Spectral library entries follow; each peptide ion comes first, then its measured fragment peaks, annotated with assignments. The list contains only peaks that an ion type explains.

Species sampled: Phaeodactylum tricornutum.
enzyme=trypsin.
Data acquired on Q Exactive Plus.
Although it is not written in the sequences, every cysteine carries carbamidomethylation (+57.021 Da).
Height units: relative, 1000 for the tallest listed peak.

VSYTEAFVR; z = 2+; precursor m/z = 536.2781
- 84.045 <410> <imm. E-H2O>
- 102.055 <385> <imm. E>
- 120.081 <999> <imm. F>
- 136.075 <1000> <imm. Y>
- 159.112 <270> <a2>
- 175.118 <547> <y1>
- 187.107 <178> <b2>
- 492.293 <135> <y4>
- 621.334 <125> <y5>
- 722.381 <127> <y6>
Confidence in the match: 99%